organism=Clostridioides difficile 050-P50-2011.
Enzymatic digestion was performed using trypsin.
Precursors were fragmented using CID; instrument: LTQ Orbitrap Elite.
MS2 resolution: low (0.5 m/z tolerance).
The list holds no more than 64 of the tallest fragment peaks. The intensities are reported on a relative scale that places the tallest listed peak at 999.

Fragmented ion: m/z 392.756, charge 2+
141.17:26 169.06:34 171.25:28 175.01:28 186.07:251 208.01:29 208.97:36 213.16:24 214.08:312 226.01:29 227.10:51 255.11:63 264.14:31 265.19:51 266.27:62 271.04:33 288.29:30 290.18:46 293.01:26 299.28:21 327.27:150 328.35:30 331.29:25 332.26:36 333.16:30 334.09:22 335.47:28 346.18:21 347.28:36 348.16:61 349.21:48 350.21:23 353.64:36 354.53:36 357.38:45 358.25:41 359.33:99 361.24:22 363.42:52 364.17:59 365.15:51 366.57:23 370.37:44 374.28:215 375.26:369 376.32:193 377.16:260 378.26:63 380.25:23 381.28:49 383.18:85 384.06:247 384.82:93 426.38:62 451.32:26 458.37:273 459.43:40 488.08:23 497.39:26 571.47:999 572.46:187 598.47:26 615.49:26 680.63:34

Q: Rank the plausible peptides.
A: NVLVALR
Est. probability: 0.99

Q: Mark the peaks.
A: y5 571.47; b2 214.08; y4 458.37; a2 186.07; precursor-H2O^2 384.06; y5 13C 572.46; b3 327.27; y3 359.33; b4 426.38; y4 13C 459.43; y2 288.29; b5 497.39; a3 299.28

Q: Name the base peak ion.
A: What appears at m/z 571.47 is y5, namely the last 5 residues (LVALR), charge 1+.

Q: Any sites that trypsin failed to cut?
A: None.